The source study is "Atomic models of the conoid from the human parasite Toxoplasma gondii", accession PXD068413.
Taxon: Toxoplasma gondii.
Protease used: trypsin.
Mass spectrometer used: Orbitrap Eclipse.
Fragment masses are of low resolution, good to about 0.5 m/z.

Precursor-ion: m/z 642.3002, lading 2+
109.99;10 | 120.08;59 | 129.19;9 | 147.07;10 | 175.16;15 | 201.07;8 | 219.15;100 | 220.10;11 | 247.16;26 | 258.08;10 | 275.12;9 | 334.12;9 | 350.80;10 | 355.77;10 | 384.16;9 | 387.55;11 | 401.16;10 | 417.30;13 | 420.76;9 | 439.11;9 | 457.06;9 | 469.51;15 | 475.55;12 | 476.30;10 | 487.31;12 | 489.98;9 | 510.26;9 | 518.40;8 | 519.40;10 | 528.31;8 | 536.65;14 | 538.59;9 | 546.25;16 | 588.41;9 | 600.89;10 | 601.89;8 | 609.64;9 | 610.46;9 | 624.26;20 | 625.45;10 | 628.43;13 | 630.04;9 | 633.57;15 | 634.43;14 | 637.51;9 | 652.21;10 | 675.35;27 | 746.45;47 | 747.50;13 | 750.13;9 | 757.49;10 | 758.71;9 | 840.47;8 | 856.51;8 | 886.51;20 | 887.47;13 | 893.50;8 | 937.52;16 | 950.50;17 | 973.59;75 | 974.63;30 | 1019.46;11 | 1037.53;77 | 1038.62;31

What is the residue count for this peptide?
A total of 11 residues.

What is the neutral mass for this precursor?
It comes to 1282.586 Da, via (m/z − 1.00728) × 2.

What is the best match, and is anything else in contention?
FVSGM[+15.9949]AEELER (prob. 0.99)

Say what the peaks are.
175.16 -> y1, 219.15 -> a2, 247.16 -> b2, 334.12 -> b3, 417.30 -> y3, 510.26 -> a5 or y9-18^2, 519.40 -> y9^2, 528.31 -> y4-18, 546.25 -> y4, 633.57 -> precursor-18^2, 675.35 -> y5, 746.45 -> y6, 747.50 -> y6 M+1, 893.50 -> y7, 950.50 -> y8, 1019.46 -> y9-18, 1037.53 -> y9, 1038.62 -> y9 M+1

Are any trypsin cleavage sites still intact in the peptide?
None were missed.

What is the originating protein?
Filamin/ABP280 repeat-containing protein (TGME49_285990, S8GR55), residues 938 to 948.